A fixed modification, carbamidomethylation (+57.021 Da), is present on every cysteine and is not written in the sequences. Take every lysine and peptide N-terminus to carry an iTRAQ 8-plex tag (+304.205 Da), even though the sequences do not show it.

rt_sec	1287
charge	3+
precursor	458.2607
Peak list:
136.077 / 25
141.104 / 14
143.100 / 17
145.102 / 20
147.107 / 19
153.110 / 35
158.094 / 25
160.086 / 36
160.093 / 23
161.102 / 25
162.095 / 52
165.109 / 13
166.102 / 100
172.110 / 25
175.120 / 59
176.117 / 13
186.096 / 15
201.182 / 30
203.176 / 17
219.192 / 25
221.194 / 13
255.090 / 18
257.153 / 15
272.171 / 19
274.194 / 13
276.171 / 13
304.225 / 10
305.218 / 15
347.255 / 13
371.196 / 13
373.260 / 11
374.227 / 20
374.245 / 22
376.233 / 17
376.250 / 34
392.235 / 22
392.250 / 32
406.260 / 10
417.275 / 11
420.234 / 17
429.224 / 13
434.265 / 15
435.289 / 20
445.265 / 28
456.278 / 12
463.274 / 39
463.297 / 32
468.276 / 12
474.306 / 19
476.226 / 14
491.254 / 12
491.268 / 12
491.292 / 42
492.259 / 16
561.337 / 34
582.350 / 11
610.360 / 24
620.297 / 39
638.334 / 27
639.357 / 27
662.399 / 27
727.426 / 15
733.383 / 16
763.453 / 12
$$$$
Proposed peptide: SAFTTSTVVR
Confidence: 99%
Calculated monoisotopic mass: 1371.7665 Da
Share of listed intensity explained: 26%
Protein: G-protein coupled receptors family 3 profile domain-containing protein (GRM5, A0ABI7Y4T5)
Location: 835-844
Protein's organism: Felis catus
Measured neutral mass: 1371.760 Da
Peak labels: 175.120 is y1, 274.194 is y2, 373.260 is y3, 474.306 is y4, 561.337 is y5, 662.399 is y6, 491.268 is y9²⁺, 392.250 is b1, 463.274 is b2, 610.360 is b3, 158.094 is y1-NH3, 272.171 is y5-H2O²⁺, 445.265 is b2-H2O, 435.289 is a2, 582.350 is a3

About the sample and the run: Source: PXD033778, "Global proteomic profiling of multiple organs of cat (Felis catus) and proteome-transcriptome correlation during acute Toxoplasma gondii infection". organism=Felis catus. Sample details: time: 7 days post-infection. Digestion of the proteins employed trypsin. For these measurements the instrument was TripleTOF 5600.